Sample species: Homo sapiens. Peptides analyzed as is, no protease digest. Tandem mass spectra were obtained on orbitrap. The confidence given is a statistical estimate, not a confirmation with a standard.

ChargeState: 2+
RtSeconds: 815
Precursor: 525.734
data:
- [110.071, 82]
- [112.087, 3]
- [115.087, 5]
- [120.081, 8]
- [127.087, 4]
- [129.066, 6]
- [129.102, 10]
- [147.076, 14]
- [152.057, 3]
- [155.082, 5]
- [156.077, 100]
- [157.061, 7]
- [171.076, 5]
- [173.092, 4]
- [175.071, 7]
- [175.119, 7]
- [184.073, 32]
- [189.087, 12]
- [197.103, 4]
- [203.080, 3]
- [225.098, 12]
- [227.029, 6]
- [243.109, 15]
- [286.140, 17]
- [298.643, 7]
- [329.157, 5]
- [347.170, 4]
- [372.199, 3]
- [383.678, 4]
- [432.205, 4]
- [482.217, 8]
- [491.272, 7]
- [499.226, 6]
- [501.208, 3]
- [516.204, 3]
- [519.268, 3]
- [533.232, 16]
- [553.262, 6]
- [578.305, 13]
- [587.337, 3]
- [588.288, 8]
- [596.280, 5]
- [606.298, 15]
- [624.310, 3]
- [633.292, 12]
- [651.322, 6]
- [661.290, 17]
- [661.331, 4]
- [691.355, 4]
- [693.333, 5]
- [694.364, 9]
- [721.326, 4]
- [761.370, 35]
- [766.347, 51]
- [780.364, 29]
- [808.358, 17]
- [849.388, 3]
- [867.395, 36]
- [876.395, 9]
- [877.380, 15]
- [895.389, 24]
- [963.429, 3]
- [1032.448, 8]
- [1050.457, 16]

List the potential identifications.
SSDSRQFSH
Reliability: confident

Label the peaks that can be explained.
y1 at 156.077, y2 at 243.109, y6 at 761.370, y7 at 876.395, y8 at 963.429, y8^2 at 482.217, b2 at 175.071, b5 at 533.232, b6 at 661.290, b7 at 808.358, b8 at 895.389, y2-H2O at 225.098, y4-NH3 at 501.208, y5-NH3^2 at 329.157, b2-H2O at 157.061, b5-NH3 at 516.204, b8-H2O at 877.380, a2 at 147.076, a6 at 633.292, a7 at 780.364, a8 at 867.395, p at 1050.457, internal SRQ at 372.199, internal SRQF at 519.268, imm(H) at 110.071, imm(R-NH3) at 112.087, imm(F) at 120.081

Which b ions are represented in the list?
b2, b5, b6, b7 and b8.

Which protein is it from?
ATP-dependent RNA helicase DDX18 (DDX18, Q9NVP1), residues 662 to 670.